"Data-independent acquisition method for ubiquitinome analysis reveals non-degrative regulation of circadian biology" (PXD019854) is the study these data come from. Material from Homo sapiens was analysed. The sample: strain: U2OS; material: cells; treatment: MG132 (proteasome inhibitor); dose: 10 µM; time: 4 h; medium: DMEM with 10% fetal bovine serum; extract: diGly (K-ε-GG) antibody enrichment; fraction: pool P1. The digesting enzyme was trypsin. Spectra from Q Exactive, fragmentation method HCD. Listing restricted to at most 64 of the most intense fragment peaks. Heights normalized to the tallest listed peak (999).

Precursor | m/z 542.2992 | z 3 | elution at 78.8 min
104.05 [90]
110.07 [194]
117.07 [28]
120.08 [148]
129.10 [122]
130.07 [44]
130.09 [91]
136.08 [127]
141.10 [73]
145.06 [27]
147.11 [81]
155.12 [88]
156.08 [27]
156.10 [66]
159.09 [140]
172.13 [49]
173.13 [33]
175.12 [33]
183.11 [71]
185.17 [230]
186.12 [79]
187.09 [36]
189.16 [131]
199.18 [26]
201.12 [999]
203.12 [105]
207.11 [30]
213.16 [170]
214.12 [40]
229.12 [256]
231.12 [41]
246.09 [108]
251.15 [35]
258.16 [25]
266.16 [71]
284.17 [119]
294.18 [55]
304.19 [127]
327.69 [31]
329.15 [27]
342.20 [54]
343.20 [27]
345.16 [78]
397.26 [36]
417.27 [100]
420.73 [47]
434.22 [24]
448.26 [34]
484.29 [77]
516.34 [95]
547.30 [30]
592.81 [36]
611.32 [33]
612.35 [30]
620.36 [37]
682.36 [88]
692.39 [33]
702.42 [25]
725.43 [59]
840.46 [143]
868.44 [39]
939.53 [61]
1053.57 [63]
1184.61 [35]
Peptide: DIIVMNVDLQSIHK [0.99]
Elemental formula: C71H121N19O22S | Error: +6.4 ppm | Bond coverage: 12 of 13 | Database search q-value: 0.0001 | Taxon: Homo sapiens
Explained peaks: 104.05 (M immonium), 110.07 (H immonium), 129.10 (y1-18), 130.09 (y1-17), 147.11 (y1), 185.17 (int IV-28), 186.12 (int NV-28), 201.12 (a2), 203.12 (int VM-28), 213.16 (int IV), 214.12 (int NV), 229.12 (b2), 231.12 (int VM), 246.09 (int MN), 251.15 (int IH), 266.16 (y2-18), 284.17 (y2), 329.15 (int NVD), 342.20 (b3), 345.16 (int VMN), 397.26 (y3), 484.29 (y4), 592.81 (y10^2+), 612.35 (y5), 725.43 (y6), 840.46 (y7), 939.53 (y8), 1053.57 (y9), 1184.61 (y10)